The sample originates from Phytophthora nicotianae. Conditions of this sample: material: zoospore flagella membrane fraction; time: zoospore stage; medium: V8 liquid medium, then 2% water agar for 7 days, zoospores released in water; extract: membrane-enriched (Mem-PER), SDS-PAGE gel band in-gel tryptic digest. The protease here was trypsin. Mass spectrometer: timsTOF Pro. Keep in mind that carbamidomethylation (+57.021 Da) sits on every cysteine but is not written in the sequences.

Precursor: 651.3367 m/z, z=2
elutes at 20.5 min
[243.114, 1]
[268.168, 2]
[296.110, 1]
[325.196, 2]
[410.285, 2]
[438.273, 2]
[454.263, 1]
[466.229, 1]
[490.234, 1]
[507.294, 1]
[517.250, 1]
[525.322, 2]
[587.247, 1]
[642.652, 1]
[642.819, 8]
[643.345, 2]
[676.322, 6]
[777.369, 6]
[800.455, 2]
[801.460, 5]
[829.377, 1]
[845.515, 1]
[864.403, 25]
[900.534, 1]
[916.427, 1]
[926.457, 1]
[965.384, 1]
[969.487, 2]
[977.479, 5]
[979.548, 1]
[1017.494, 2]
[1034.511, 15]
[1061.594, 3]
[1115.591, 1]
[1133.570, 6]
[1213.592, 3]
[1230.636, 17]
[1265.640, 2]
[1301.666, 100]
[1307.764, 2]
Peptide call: APVGLSTWNNSR - very high, 99%
Chemical formula: C56H88N18O18 | Calculated monoisotopic mass: 1300.6524 Da | Mass error: +5.0 ppm | Bonds covered: 8 of 11 | Source protein: Uncharacterized protein (AM587_10010217, W2GE25) | Order taken from the database: N9-R12
Ions assigned: {"y_4": 490.234, "y_5": 676.322, "y_6": 777.369, "y_7": 864.403, "y_8": 977.479, "y_9": 1034.511, "y_10": 1133.570, "y_11": 1230.636, "b_3": 268.168, "b_5": 438.273, "y_9-NH3": 1017.494, "y_11-NH3": 1213.592, "b_6-H2O": 507.294, "parent-NH3++": 642.819, "parent": 1301.666}